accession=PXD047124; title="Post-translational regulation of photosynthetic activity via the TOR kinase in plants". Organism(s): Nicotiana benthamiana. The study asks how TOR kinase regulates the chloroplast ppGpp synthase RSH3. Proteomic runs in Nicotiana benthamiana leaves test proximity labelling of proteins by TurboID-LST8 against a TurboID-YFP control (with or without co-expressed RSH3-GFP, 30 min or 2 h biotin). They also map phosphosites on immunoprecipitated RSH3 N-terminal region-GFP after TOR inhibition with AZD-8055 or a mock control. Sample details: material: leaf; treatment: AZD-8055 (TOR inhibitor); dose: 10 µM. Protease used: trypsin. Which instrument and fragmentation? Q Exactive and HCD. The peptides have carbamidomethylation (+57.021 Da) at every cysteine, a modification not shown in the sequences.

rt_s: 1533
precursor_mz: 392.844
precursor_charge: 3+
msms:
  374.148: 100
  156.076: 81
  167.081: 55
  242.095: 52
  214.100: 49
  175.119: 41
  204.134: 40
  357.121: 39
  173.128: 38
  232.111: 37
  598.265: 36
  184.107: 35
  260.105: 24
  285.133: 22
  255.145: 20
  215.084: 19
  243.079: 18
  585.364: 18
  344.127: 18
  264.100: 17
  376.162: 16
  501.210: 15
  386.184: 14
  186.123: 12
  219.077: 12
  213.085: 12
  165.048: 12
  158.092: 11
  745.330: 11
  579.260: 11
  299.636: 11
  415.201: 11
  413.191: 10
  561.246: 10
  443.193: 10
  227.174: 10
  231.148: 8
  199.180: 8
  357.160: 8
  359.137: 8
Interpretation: DGMKFPDMVH
Confidence in the match: 99%
Also possible: none in contention
Mods: none | Observed mass: 1175.510 Da | Termini: one end was not made by the enzyme | Stretches of unproven order: D1-K4
What each peak is: 156.076 is y1, 255.145 is y2, 299.636 is y5++, 344.127 is internal PDM, 386.184 is y3, 443.193 is internal PDMV, 501.210 is y4, 561.246 is b5-H2O, 579.260 is b5, 598.265 is y5, 745.330 is y6